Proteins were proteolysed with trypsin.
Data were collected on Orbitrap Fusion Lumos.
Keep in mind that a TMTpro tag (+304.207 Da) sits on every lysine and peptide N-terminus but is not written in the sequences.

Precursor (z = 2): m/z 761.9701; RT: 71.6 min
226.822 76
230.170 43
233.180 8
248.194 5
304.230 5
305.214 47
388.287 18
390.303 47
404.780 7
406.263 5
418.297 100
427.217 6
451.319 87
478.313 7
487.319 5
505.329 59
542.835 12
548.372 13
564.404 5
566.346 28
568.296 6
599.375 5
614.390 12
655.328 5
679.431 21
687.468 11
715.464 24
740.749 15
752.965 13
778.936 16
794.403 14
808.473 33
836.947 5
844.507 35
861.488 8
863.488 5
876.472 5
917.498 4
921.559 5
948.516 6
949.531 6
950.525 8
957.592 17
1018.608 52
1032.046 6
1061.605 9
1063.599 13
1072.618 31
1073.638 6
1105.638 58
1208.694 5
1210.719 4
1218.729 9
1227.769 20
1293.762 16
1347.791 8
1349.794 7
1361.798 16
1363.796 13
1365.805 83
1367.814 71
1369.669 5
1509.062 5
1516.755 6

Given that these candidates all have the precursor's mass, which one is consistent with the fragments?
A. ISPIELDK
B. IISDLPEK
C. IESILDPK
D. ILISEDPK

Answer: A, ISPIELDK.

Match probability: 99%
Explained peaks: 451.319 = y1; 566.346 = y2; 679.431 = y3; 808.473 = y4; 921.559 = y5; 1018.608 = y6; 1105.638 = y7; 418.297 = b1; 505.329 = b2; 715.464 = b4; 844.507 = b5; 957.592 = b6; 1072.618 = b7; 487.319 = b2-H2O; 390.303 = a1; 687.468 = a4; 752.965 = parent-H2O++; 427.217 = int. SPIE; 568.296 = int. PIELD; 305.214 = intact tag